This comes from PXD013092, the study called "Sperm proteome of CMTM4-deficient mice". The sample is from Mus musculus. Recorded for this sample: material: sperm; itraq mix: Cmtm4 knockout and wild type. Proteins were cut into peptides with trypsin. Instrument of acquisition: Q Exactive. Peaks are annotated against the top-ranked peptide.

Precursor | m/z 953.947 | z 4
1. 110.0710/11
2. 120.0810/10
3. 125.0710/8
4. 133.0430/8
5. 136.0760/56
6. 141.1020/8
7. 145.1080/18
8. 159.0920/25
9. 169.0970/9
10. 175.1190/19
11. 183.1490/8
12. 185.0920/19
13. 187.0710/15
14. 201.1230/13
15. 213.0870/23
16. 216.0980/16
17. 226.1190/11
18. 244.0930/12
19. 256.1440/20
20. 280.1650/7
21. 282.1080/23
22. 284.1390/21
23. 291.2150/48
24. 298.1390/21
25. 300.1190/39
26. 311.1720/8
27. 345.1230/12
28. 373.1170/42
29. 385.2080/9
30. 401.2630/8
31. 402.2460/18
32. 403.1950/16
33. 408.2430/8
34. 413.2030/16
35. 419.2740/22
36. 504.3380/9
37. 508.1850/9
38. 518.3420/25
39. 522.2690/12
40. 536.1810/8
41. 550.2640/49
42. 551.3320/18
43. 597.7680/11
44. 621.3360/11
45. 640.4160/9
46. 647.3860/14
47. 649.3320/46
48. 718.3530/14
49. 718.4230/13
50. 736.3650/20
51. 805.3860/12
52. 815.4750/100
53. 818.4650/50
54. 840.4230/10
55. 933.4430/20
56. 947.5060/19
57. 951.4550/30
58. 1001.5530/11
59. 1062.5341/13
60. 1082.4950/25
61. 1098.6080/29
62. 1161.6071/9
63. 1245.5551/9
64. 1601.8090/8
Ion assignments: 120.0810 imm(F), 133.0430 imm(C(cam)), 136.0760 imm(Y), 141.1020 internal PA-CO, 145.1080 intact tag, 159.0920 imm(W), 169.0970 internal PA, 185.0920 internal PD-CO, 213.0870 internal PD, 216.0980 internal SQ, 244.0930 internal DQ, 256.1440 internal PW-CO, 284.1390 internal PW, 291.2150 y1, 298.1390 internal PAE, 373.1170 internal PDC[Carbamidomethyl], 401.2630 y2-H2O, 402.2460 y2-NH3, 403.1950 b2, 408.2430 y6++, 419.2740 y2, 518.3420 y3, 522.2690 a3, 536.1810 internal PDC[Carbamidomethyl]Y, 550.2640 b3, 621.3360 a4, 647.3860 y4, 649.3320 b4, 718.3530 b5-H2O, 718.4230 y5, 736.3650 b5, 805.3860 b6-H2O, 815.4750 y6, 933.4430 b7-H2O, 951.4550 b7, 1001.5530 y7, 1082.4950 b8, 1098.6080 y8, 1245.5551 b9
Proposed sequence: [iTRAQ4plex]-EEFVSSQMYSTNYDQILPDC[Carbamidomethyl]YPWPAEVQK[iTRAQ4plex]
Match confidence: almost certain, 99%
Modifications: an iTRAQ 4-plex tag on the N-terminus, carbamidomethylation on C20 and an iTRAQ 4-plex tag on K29; Molecular formula: C166[13C]6H250N38[15N]2O54S2; Theoretical neutral mass: 3811.7629 Da; Matched intensity: 70%; Observed mass: 3811.759 Da; Residues whose order the peaks leave open: E1-E2, S6-Q7, S10-Y21